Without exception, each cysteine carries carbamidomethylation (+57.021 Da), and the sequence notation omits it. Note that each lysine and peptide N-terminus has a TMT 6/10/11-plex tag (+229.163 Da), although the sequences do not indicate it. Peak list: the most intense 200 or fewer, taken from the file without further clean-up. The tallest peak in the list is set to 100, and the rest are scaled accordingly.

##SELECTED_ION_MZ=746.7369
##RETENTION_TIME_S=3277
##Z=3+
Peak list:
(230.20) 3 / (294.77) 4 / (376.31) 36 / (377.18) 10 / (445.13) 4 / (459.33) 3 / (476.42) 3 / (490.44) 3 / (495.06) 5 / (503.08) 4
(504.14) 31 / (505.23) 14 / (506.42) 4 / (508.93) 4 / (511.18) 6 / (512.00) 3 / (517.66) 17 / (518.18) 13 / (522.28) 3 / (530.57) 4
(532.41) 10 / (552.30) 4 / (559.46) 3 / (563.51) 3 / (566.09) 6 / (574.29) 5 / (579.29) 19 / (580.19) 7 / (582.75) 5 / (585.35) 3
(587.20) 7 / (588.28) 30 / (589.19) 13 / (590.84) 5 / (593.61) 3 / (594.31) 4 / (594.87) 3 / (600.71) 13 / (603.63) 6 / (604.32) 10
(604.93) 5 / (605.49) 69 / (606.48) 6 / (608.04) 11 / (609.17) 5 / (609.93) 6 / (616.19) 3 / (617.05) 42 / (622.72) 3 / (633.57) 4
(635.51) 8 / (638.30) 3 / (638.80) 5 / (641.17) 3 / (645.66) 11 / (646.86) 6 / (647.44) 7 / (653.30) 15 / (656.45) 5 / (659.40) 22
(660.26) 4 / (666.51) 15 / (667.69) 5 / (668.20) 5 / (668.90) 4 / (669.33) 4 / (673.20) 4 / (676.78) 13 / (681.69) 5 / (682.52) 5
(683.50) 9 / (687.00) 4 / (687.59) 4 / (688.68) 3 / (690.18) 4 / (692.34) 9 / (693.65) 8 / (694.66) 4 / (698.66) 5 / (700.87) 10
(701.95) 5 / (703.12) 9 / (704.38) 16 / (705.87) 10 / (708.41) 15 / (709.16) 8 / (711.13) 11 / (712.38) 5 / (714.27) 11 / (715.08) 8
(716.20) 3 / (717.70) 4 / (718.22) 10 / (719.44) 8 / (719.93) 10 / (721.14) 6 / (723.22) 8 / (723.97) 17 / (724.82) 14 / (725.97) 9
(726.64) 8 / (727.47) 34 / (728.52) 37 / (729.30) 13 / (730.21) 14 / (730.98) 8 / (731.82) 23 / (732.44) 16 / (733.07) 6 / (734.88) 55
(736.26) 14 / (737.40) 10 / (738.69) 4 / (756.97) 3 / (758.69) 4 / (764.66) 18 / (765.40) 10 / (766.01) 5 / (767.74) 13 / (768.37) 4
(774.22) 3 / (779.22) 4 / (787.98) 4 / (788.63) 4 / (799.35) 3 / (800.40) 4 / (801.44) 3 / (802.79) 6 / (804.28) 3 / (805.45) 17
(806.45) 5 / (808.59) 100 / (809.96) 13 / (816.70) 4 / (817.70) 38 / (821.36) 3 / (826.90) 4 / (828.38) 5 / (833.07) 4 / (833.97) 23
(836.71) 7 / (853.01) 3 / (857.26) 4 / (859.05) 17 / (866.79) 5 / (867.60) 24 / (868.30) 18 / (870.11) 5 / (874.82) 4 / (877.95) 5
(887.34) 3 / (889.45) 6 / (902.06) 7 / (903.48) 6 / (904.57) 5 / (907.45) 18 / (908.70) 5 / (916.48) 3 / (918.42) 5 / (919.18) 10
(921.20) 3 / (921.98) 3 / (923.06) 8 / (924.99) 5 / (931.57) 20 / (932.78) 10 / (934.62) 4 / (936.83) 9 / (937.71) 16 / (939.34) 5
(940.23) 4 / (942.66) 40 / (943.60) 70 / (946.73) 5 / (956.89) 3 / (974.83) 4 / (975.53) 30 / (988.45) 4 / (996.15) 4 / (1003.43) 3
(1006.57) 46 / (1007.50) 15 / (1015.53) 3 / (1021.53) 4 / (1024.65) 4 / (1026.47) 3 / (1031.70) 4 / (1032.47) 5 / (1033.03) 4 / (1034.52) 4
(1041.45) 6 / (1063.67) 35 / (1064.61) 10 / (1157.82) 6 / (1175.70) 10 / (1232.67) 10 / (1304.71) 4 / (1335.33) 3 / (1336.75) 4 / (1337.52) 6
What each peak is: b14-H2O^2+ = 808.59, y3 = 605.49, b7 = 1006.57, y10^2+ = 617.05, b14^2+ = 817.70, y1 = 376.31, b8 = 1063.67, y2 = 504.14, y9^2+ = 588.28, b15^2+ = 868.30, b6 = 907.45, b15-H2O^2+ = 859.05, y5 = 805.45, y4 = 704.38, y11^2+ = 666.51, b12-H2O^2+ = 708.41, b7 13C = 1007.50, y2 13C = 505.23, y10 = 1232.67, y9 = 1175.70, b8^2+ = 532.41, b8 13C = 1064.61, y1 13C = 377.18, b4 = 692.34, y3 13C = 606.48, y5 13C = 806.45, y6 = 934.62, b11 = 1304.71, y7 = 1021.53
Peptide call: LDSFSQVGPGSETVTQK
Estimated confidence: 99%
Modifications: only the fixed ones | Formula: C92[13C]8H162N22[15N]2O33 | Monoisotopic mass: 2237.1945 Da | Error: -2.5 ppm | Share of listed intensity explained: 32% | Cleavages seen: 11 of 16 | Precursor neutral mass: 2237.189 Da

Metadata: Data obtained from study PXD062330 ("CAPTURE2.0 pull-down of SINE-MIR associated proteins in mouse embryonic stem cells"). organism=Mus musculus. Experimental condition: strain: embryonic stem cells; material: cells; extract: CAPTURE2.0 biotin pull-down (biotinylated dCas9 with MIR-targeting sgRNAs). For digestion, trypsin was used. Fragment spectra were generated by CID and measured on Orbitrap Eclipse. Fragment tolerance: 0.5 m/z.